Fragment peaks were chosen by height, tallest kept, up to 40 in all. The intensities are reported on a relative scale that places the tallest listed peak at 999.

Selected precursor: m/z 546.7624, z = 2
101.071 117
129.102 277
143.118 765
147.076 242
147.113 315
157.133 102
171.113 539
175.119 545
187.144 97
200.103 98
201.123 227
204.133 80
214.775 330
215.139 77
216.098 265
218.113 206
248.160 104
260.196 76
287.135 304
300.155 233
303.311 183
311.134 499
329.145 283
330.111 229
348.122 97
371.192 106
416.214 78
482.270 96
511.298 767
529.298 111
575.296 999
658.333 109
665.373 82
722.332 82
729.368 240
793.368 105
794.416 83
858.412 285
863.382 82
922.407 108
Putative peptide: AVEAM[+15.9949]PGVM[+15.9949]R
Conf.: high
Elemental formula: C44H77N13O15S2; Precursor error: -0.1 ppm
Ions assigned:
101.071 117 unassigned
129.102 277 unassigned
143.118 765 a2
147.076 242 unassigned
147.113 315 unassigned
157.133 102 unassigned
171.113 539 b2
175.119 545 y1
187.144 97 unassigned
200.103 98 unassigned
201.123 227 unassigned
204.133 80 unassigned
214.775 330 unassigned
215.139 77 unassigned
216.098 265 unassigned
218.113 206 unassigned
248.160 104 unassigned
260.196 76 unassigned
287.135 304 unassigned
300.155 233 b3
303.311 183 unassigned
311.134 499 unassigned
329.145 283 unassigned
330.111 229 internal-EAM[+15.9949]-H2O
348.122 97 internal-EAM[+15.9949]
371.192 106 b4
416.214 78 unassigned
482.270 96 unassigned
511.298 767 y5-CH4SO
529.298 111 unassigned
575.296 999 y5
658.333 109 y6-CH4SO
665.373 82 unassigned
722.332 82 y6
729.368 240 y7-CH4SO
793.368 105 y7
794.416 83 unassigned
858.412 285 y8-CH4SO
863.382 82 unassigned
922.407 108 y8

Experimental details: Protein cleavage by trypsin. Note that the instrument was Q Exactive HF.